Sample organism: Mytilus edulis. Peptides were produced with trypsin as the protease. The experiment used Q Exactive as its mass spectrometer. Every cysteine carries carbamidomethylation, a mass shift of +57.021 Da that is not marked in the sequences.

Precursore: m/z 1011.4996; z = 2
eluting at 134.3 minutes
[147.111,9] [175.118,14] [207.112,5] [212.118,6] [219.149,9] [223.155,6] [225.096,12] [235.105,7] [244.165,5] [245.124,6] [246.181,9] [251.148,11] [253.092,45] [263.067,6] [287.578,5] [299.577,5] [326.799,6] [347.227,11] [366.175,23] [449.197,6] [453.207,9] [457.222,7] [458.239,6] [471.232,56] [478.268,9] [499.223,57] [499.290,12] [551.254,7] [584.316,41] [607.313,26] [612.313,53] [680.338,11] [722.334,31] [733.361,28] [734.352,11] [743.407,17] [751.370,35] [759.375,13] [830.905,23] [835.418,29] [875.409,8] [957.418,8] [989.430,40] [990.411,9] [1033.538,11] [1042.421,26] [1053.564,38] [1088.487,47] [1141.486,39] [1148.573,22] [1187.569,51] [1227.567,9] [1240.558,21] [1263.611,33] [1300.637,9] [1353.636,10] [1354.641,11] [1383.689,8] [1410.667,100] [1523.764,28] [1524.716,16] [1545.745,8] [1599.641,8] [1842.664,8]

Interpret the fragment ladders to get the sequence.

The uncharged mass of the precursor at m/z 1011.4996 (2+) is 2020.985 Da.

y-ion ladder, read starting at the C-terminus, from H2O plus a proton (19.018):
y1 147.111: +128.093 = K
y2 246.181: +99.070 = V
y3 347.227: +101.046 = T
y4 478.268: +131.041 = M
y5 607.313: +129.045 = E
y6 722.334: +115.021 = D
y7 835.418: +113.084 = L/I
y9 1033.538: +198.120 = a gap, perhaps P + T, or V + V
y10 1148.573: +115.035 = D
y11 1263.611: +115.038 = D
y12 1410.667: +147.056 = F
y13 1523.764: +113.097 = L/I
Remainder from the last y ion to MH+: 498.23 = an unresolved gap

b-ion ladder, read starting at the N-terminus, from a single proton (1.007):
b(n) 499.223: +498.216 = an unresolved gap
b(n) 612.313: +113.090 = L/I
b(n) 759.375: +147.062 = F
b(n) 989.430: +230.055 = maybe D + D
b(n) 1088.487: +99.057 = V
b(n) 1187.569: +99.082 = V
b(n) 1300.637: +113.068 = L/I

These steps get as far as [gap 498.216]LFDDVVLDEMTVK, leaving the gaps open. I and L are not distinguished.

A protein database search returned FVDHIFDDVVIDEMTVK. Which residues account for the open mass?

498.216: FVDH, 498.223 by calculation
Calculated mass 2020.982 Da; observed 2020.985 Da.

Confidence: 0.99
Ion assignments: 147.111 = y1, 246.181 = y2, 347.227 = y3, 478.268 = y4, 607.313 = y5, 722.334 = y6, 835.418 = y7, 1033.538 = y9, 1148.573 = y10, 1263.611 = y11, 1410.667 = y12, 1523.764 = y13, 830.905 = y14^2, 499.223 = b4, 612.313 = b5, 759.375 = b6, 989.430 = b8, 1088.487 = b9, 1187.569 = b10, 1300.637 = b11, 219.149 = a2, 471.232 = a4, 584.316 = a5, 223.155 = internal HI-CO, 225.096 = internal DH-CO, 251.148 = internal HI, 253.092 = internal DH, 366.175 = internal DHI